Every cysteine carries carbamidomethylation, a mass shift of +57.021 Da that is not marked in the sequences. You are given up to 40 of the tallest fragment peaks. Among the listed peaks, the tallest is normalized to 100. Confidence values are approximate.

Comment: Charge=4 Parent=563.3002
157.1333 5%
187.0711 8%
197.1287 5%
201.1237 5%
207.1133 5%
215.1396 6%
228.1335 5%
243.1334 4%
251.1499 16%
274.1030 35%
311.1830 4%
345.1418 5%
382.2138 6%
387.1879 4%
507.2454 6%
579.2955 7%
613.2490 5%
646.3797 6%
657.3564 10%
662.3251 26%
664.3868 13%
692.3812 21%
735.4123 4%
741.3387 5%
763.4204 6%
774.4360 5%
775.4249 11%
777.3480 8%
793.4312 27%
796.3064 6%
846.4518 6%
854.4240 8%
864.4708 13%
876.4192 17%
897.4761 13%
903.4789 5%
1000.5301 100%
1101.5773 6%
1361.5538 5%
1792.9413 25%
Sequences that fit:
1) SGEIAPGRPGNLTPEQEEKLK | 90%
Modified residues: none
Calculated monoisotopic mass: 2249.1652 Da
Share of listed intensity explained: 43%
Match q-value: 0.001
Protein: CRAL-TRIO domain-containing protein (SMACR_05913, A0A8S8ZZF9)
Location: 155-175
Peptide ends: one end was not made by the enzyme
Peak identities:
157.1333 5% = n/a
187.0711 8% = n/a
197.1287 5% = n/a
201.1237 5% = n/a
207.1133 5% = n/a
215.1396 6% = n/a
228.1335 5% = n/a
243.1334 4% = n/a
251.1499 16% = n/a
274.1030 35% = b3
311.1830 4% = int. PGR
345.1418 5% = n/a
382.2138 6% = n/a
387.1879 4% = b4
507.2454 6% = n/a
579.2955 7% = int. PGRPGN
613.2490 5% = int. PEQEE
646.3797 6% = y5
657.3564 10% = n/a
662.3251 26% = n/a
664.3868 13% = n/a
692.3812 21% = n/a
735.4123 4% = n/a
741.3387 5% = int. PEQEEK
763.4204 6% = n/a
774.4360 5% = y6
775.4249 11% = n/a
777.3480 8% = n/a
793.4312 27% = n/a
796.3064 6% = n/a
846.4518 6% = n/a
854.4240 8% = n/a
864.4708 13% = n/a
876.4192 17% = n/a
897.4761 13% = n/a
903.4789 5% = y7
1000.5301 100% = y8
1101.5773 6% = y9
1361.5538 5% = n/a
1792.9413 25% = y16

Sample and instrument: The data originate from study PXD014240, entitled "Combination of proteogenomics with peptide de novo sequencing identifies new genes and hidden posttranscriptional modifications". Taxonomy: Sordaria macrospora. Digestion enzyme: trypsin.